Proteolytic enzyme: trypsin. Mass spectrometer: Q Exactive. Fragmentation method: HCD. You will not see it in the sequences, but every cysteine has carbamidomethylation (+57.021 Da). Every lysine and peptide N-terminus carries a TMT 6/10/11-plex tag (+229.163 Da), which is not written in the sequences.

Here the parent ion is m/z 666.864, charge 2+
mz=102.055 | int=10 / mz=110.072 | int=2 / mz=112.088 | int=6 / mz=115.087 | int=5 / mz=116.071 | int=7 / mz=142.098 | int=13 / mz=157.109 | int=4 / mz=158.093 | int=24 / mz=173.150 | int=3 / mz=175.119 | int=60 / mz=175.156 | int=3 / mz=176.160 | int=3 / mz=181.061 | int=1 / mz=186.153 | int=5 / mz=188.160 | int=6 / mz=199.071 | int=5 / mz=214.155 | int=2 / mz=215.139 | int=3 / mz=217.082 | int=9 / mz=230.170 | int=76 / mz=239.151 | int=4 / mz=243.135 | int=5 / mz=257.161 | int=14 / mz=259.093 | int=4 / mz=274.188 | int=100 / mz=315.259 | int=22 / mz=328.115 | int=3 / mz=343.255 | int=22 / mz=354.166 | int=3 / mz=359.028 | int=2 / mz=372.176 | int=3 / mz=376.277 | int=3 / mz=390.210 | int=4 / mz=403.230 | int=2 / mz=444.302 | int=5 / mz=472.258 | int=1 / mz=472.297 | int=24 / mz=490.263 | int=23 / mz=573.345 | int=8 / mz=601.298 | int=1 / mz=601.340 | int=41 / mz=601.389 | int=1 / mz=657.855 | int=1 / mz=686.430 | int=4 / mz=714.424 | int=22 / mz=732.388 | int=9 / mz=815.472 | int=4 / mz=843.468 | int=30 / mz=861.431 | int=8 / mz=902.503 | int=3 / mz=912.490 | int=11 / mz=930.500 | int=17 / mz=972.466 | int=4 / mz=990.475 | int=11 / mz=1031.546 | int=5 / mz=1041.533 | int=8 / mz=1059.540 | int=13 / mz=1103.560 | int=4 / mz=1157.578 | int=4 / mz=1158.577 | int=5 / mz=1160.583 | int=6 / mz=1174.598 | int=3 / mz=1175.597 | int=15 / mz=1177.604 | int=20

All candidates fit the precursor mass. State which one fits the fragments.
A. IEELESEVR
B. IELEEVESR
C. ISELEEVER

A fits best.

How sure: high
Assignments: y2 274.188 | whole tag 230.170 | y1 175.119 | b3 601.340 | b5 843.468 | b2 472.297 | y1-17 158.093 | y4 490.263 | b4 714.424 | b1 343.255 | a1 315.259 | b6 930.500 | y2-17 257.161 | b7 1059.540 | y8 990.475 | b6-18 912.490 | imm E 102.055 | y6 732.388 | internal-ES 217.082 | a3 573.345 | y7 861.431 | b7-18 1041.533 | imm R-17 112.088 | a7 1031.546 | a2 444.302 | internal-EL 243.135 | internal-ES-18 199.071 | internal-EE 259.093 | a5 815.472 | a4 686.430 | y8-18 972.466 | y1-18 157.109 | internal-EL-28 215.139 | a6 902.503 | internal-EEL 372.176 | internal-EEL-18 354.166 | y3 403.230 | y5-18 601.298 | p-18(2+) 657.855